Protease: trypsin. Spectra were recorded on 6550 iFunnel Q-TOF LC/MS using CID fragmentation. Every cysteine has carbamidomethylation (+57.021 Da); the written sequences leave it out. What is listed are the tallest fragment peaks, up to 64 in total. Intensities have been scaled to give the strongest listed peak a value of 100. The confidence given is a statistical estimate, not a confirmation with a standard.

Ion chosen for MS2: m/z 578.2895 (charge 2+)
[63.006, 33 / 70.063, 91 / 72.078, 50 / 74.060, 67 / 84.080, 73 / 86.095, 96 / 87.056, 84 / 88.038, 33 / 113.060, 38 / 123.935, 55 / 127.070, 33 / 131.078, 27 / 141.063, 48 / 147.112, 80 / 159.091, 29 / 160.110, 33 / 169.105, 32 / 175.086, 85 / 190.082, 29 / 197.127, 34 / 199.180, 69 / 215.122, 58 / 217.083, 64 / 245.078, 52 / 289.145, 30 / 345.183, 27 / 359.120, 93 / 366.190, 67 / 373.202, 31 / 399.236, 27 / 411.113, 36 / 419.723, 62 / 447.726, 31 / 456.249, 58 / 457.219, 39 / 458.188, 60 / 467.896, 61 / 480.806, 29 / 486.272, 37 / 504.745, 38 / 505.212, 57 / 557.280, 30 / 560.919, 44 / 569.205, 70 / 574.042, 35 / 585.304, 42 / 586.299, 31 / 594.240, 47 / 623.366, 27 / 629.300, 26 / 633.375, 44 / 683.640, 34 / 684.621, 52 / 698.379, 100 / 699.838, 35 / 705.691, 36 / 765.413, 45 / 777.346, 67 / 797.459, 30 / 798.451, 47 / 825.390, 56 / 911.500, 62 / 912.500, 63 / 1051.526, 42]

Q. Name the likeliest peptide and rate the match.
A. DENVLFAGYK [95%]

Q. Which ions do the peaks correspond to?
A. y6 at 698.379, Imm-L/I at 86.095, b3 at 359.120, Imm-N at 87.056, y1 at 147.112, Imm-K-17 at 84.080, a2 at 217.083, y8 isotope at 912.500, y8 at 911.500, b4 at 458.188, y8^2 at 456.249, b2 at 245.078, Imm-V at 72.078, y5 at 585.304, a1 at 88.038, y7 at 797.459, y7^2 at 399.236

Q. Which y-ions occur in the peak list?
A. y1, y5, y6, y7 and y8.

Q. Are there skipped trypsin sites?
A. Zero.

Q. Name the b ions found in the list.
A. b2, b3 and b4.